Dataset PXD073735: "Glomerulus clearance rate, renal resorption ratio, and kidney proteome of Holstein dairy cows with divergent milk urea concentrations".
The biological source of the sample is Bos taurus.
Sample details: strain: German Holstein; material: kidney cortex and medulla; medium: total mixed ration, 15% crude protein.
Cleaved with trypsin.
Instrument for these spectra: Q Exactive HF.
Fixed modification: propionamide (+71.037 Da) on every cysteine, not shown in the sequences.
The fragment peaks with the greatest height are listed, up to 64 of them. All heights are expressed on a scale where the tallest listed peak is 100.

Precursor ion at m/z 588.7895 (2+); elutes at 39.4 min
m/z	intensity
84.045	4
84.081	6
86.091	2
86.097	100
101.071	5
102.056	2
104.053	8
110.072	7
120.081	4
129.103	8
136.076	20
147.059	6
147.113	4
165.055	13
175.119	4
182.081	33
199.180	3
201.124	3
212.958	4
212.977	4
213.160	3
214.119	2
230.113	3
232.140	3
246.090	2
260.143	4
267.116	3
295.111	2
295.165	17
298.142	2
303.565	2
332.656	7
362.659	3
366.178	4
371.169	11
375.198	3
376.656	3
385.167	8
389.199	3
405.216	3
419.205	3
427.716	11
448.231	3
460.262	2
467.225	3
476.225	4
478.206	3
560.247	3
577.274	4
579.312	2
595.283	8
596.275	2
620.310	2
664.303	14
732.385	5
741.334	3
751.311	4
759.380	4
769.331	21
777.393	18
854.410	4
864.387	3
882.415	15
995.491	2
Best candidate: VEHTQCILY - 99%
Molecular formula: C52H81N13O16S; Share of listed intensity explained: 57%; Observed mass: 1175.564 Da
Fragment matches: 84.045 imm E-H2O; 86.097 imm L/I; 101.071 imm Q; 102.056 imm E; 110.072 imm H; 136.076 imm Y; 182.081 y1; 201.124 a2; 230.113 TQ internal; 295.165 y2; 298.142 b5++; 366.178 b3; 376.656 b6-NH3++; 385.167 b6++; 467.225 b4; 577.274 b5-H2O; 595.283 b5; 741.334 a6; 769.331 b6; 882.415 b7; 995.491 b8